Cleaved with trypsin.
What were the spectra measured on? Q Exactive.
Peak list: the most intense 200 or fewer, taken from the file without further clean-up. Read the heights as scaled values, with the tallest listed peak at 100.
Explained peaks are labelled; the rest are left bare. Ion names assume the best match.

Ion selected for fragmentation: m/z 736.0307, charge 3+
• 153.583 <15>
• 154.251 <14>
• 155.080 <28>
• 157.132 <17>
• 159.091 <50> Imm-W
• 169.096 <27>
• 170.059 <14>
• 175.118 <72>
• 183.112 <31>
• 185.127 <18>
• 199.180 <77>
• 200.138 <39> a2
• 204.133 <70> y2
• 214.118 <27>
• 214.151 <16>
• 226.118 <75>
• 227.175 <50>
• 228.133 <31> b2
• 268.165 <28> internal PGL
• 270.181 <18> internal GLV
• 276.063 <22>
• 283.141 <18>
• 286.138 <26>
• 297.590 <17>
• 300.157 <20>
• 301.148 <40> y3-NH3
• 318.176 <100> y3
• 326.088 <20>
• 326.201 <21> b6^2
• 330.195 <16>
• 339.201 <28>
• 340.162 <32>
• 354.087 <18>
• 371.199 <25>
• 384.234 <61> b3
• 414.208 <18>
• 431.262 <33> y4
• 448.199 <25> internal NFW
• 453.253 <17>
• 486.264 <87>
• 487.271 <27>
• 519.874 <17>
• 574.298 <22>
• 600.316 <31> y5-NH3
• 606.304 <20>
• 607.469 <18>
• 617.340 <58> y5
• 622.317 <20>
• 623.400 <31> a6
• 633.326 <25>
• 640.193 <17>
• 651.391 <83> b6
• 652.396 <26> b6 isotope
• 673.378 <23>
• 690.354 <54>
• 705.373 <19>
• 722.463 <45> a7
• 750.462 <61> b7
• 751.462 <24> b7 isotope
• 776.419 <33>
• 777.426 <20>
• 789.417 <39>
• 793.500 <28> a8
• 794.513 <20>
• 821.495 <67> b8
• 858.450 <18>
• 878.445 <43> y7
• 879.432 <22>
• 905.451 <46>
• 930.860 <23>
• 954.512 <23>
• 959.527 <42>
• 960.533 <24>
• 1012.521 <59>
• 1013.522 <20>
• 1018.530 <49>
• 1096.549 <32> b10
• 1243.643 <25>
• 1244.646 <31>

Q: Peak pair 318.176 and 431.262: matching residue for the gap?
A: Delta = 113.086; match: leucine or isoleucine (L/I) (residue mass 113.084).

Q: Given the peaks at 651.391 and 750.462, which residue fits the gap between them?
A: The peaks are 99.071 apart, matching valine (V) with residue mass 99.068.

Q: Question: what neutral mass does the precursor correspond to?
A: 2205.070 Da, the result of (m/z minus 1.00728) times 3.

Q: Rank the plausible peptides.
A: VQRPGLVAC(cam)DTMNFWINGK
Est. probability: 99%

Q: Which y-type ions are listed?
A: y2, y3, y4, y5 and y7.